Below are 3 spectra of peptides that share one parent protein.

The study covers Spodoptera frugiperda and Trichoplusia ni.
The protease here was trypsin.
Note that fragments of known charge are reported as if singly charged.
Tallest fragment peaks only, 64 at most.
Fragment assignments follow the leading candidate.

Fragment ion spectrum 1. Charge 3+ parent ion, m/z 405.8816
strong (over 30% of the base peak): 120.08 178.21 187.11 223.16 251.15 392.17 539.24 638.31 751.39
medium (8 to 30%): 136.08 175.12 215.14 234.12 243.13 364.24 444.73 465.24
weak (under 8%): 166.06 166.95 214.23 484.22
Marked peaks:
y1+ +R	175.12
y3+ +GC(cam)	392.17
y4+ +F	539.24
y5+ +V	638.31
y6+ +L	751.39
y7++ +H	444.73
b4+	465.24
a2+	187.11
internal-LH-CO	223.16
internal-LH	251.15
internal-LHL	364.24
immonium F	120.08
Proposed sequence: DVLHLVFGC(cam)R (99%)

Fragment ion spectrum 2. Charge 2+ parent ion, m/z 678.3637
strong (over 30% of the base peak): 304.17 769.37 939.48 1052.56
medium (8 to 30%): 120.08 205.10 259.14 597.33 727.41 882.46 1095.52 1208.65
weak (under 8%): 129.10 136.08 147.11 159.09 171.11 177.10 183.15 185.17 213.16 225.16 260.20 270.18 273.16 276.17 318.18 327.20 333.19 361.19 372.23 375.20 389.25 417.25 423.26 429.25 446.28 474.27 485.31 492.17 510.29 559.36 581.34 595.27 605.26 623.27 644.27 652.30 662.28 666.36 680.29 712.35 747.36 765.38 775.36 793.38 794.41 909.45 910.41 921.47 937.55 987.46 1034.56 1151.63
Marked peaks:
y1+ +K	147.11
y2+ +L	260.20
y3+ +Y	423.26
y4+ +S	510.29
y5+ +S	597.33
y6+ +D	712.35
y7+ +G	769.37
y8+ +L	882.46
y9+ +G	939.48
y10+ +L	1052.56
y11+ +V	1151.63
y12+ +G	1208.65
b2+ +FG	205.10
b3+ +V	304.17
b4+ +L	417.25
b5+ +G	474.27
y1-H2O+	129.10
y9-H2O+	921.47
y10-H2O+	1034.56
a2+	177.10
a3+	276.17
a4+	389.25
a5+	446.28
internal-LG	171.11
internal-VL-CO	185.17
internal-VL	213.16
internal-GVL	270.18
internal-GVLG	327.20
immonium F	120.08
immonium Y	136.08
Proposed sequence: FGVLGLGDSSYLK (99%)

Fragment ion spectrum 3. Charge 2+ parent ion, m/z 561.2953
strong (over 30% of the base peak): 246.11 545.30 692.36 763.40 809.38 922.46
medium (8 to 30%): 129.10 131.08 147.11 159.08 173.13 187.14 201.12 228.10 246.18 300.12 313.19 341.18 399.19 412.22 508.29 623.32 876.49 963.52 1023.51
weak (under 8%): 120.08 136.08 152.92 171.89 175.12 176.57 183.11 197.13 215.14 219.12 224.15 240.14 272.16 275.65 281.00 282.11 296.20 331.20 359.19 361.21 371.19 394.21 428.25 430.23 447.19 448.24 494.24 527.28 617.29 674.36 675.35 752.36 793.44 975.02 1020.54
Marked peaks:
y1+ +K	147.11
y2+ +V	246.18
y3+ +D	361.21
y4+ +S	448.24
y5+ +P	545.30
y6+ +F	692.36
y7+ +A	763.40
y8+ +L	876.49
y9+ +S	963.52
y10+ +G	1020.54
b2+ +TG	159.08
b3+ +S	246.11
b4+ +L	359.19
b5+ +A	430.23
b7+ +FP	674.36
y1-H2O+	129.10
y5-H2O+	527.28
b3-H2O+	228.10
b4-H2O+	341.18
b5-H2O+	412.22
a2+	131.08
a4+	331.20
internal-SL-CO	173.13
internal-SL-H2O	183.11
internal-SL	201.12
internal-AF	219.12
internal-SLA	272.16
internal-PSD-H2O	282.11
internal-PSD	300.12
internal-PSDV	399.19
internal-FPSD	447.19
immonium F	120.08
Proposed sequence: TGSLAFPSDVK (99%)

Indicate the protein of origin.
NADPH-dependent diflavin oxidoreductase 1 (LOC113494677, A0A7E5VKQ7, Trichoplusia ni).

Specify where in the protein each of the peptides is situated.
FGVLGLGDSSYLK (93-105), TGSLAFPSDVK (443-453), DVLHLVFGCR (484-493).

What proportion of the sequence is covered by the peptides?
34/602 residues (6%).